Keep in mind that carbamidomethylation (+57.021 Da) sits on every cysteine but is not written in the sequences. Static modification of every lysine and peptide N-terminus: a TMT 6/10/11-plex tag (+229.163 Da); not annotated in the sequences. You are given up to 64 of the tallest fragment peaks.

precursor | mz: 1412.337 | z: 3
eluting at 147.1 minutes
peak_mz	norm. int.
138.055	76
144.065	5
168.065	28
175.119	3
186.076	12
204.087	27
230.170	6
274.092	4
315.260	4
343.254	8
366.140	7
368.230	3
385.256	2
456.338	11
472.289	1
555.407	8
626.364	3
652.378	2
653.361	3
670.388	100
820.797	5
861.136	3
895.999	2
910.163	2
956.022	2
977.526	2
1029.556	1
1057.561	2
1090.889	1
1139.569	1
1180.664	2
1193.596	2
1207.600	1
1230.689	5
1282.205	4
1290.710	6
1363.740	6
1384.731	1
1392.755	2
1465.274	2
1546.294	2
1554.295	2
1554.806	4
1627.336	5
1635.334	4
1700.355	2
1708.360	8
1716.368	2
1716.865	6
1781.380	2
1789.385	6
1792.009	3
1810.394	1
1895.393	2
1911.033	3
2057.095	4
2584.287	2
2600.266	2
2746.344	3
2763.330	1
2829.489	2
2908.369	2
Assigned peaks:
HexNAc fragment oxonium 138.055
HexNAc fragment oxonium 144.065
HexNAc-2H2O oxonium 168.065
y1+ 175.119
HexNAc-H2O oxonium 186.076
HexNAc oxonium 204.087
tag ion 230.170
a1+ 315.260
b1+ 343.254
HexHexNAc oxonium 366.140
y3-NH3+ 368.230
y3+ 385.256
b2+ 456.338
y4+ 472.289
b3+ 555.407
y6-H2O+ 652.378
y6-NH3+ 653.361
y6+ 670.388
Y1++ 1290.710
Y1+Fuc++ 1363.740
Y2+Fuc++ 1465.274
Y4++ 1554.295
Y4++ M+1 1554.806
Y5++ 1635.334
Best match: IIVPLNNRENISDPTSPLR plus an N-glycan near 1858 Da; its composition is open - strong, 90%

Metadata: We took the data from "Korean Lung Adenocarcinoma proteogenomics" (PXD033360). Sample source (organism): Homo sapiens. Experimental condition: material: lung tissue; clinical group: never-smoker lung adenocarcinoma without EGFR or ALK alteration; extract: tryptic peptides, high-pH reversed-phase fraction, global proteome; fraction: 3. Cleavage enzyme: trypsin. Tandem mass spectra were obtained on Q Exactive by means of HCD fragmentation.